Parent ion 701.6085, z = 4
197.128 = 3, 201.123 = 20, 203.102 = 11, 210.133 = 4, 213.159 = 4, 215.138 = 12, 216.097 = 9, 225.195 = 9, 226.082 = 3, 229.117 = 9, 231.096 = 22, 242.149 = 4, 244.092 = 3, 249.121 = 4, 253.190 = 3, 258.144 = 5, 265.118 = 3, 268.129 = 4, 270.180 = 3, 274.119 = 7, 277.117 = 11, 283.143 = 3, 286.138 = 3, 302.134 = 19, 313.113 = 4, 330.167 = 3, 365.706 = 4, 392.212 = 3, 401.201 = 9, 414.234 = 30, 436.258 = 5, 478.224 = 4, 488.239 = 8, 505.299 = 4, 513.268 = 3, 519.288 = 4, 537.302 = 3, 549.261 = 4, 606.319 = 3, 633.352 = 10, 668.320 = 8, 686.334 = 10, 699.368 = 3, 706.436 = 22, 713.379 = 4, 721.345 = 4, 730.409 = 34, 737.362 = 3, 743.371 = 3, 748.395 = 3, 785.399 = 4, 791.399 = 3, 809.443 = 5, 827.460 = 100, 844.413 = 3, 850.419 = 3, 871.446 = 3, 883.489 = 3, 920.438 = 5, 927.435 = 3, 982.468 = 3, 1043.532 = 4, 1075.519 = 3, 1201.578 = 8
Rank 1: TEAVSPTVSQLSAVFENSEPPGALTSGK
Probability correct: 90%
Precursor error: +4.5 ppm | Bonds covered: 12 of 27 | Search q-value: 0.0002 | Protein: Neurabin-1 (Ppp1r9a, H3BJD6) | Taxon: Mus musculus | Precursor neutral mass: 2802.405 Da | Residues whose order the peaks leave open: T1-E2, P6-T7, S9-N17, S18-E19, G22-A23, T25-K28
Matched peaks: internal LT-H2O = 197.128, internal TV = 201.123, a2+ = 203.102, internal LT = 215.138, internal SQ = 216.097, internal EN-H2O = 226.082, b2+ = 231.096, internal QL = 242.149, internal EN = 244.092, internal FE-CO = 249.121, internal AVS = 258.144, internal SPT-H2O = 268.129, internal FE = 277.117, internal SPT = 286.138, b3+ = 302.134, y8++ = 365.706, y4+ = 392.212, b4+ = 401.201, y9++ = 414.234, b5+ = 488.239, y5+ = 505.299, y11-H2O++ = 513.268, internal PPGALT = 537.302, y7+ = 633.352, b7-H2O+ = 668.320, b7+ = 686.334, y8-NH3+ = 713.379, y8+ = 730.409, b8+ = 785.399, y9-H2O+ = 809.443, y9+ = 827.460, b10-H2O+ = 982.468, y11+ = 1043.532

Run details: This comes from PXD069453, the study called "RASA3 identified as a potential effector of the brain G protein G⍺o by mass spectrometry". The sample was prepared from Mus musculus. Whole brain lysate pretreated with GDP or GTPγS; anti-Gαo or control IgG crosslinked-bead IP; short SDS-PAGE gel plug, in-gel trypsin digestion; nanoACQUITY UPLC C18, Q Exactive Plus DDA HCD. The sample: material: whole brain lysate immunoprecipitate; treatment: anti-Gαo IP, GTPγS; dose: 100 µM nucleotide; extract: gel plug in-gel tryptic digest. For digestion, trypsin was used. Source instrument: Q Exactive Plus.